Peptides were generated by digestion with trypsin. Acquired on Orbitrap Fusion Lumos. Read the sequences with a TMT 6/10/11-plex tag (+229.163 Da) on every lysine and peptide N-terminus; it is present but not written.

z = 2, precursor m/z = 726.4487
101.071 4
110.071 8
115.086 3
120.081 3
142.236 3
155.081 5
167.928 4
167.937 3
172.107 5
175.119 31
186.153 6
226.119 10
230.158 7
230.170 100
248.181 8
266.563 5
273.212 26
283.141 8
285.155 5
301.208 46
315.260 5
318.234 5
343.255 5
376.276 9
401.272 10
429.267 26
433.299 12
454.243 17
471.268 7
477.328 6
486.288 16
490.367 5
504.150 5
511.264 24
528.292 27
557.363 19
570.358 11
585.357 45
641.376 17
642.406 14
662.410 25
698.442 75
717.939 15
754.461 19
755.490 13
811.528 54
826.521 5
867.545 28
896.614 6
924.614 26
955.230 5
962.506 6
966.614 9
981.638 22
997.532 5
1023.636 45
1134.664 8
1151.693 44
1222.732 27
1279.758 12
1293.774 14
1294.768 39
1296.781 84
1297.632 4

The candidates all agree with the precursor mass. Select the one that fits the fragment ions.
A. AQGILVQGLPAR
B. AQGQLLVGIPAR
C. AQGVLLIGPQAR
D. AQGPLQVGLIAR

AQGVLLIGPQAR, labeled C. The counts of b and y ions that match are 9 for A, 7 for B, 17 for C and 7 for D.

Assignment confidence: secure, 99%
Marked peaks: [(175.119, "y(1)+"), (471.268, "y(4)+"), (528.292, "y(5)+"), (641.376, "y(6)+"), (754.461, "y(7)+"), (867.545, "y(8)+"), (966.614, "y(9)+"), (1023.636, "y(10)+"), (1151.693, "y(11)+"), (301.208, "b(1)+"), (429.267, "b(2)+"), (486.288, "b(3)+"), (585.357, "b(4)+"), (698.442, "b(5)+"), (811.528, "b(6)+"), (924.614, "b(7)+"), (981.638, "b(8)+"), (454.243, "y(4)-NH3+"), (511.264, "y(5)-NH3+"), (1134.664, "y(11)-NH3+"), (273.212, "a(1)+"), (401.272, "a(2)+"), (557.363, "a(4)+"), (896.614, "a(7)+"), (717.939, "p-NH3++"), (155.081, "int. GP"), (226.119, "int. PQ"), (283.141, "int. GPQ"), (285.155, "int. QGV"), (101.071, "immonium Q"), (230.170, "tag ion")]